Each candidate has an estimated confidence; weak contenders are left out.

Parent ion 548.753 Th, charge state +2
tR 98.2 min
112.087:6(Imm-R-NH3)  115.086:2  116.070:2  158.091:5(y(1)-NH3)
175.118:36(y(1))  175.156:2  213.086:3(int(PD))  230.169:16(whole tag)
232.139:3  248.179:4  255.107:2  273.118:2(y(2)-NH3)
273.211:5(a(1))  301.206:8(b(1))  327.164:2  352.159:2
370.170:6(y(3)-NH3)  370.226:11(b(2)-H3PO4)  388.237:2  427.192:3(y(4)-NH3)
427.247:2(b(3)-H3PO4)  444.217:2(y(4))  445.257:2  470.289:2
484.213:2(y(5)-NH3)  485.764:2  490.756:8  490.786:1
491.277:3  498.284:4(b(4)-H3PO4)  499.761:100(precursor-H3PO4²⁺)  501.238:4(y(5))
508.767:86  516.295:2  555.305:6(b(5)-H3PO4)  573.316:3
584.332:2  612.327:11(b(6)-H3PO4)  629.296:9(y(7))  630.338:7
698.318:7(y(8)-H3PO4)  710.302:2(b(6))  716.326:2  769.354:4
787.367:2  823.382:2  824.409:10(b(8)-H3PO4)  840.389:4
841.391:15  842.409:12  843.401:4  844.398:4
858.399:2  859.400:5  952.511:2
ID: (tmt)-AS(ph)GAGGPDR, near certain
PTMs: a TMT 6/10/11-plex tag on the N-terminus and phosphorylation on S2; Matched intensity: 58%; Backbone bonds with an ion: 6 of 8; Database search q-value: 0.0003; From protein: Protein kinase domain-containing protein (CHLRE_09g402478v5, A0A2K3DF38); Protein positions: 1104-1112; Protein's organism: Chlamydomonas reinhardtii; Stretches of unproven order: G3-A4, P7-D8

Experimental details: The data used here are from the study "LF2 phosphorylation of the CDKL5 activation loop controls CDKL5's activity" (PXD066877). Derived from Chlamydomonas reinhardtii. Recorded for this sample: method: TMT 6-plex, Q Exactive Plus. Proteolysis: trypsin. The experiment used HCD for fragmentation.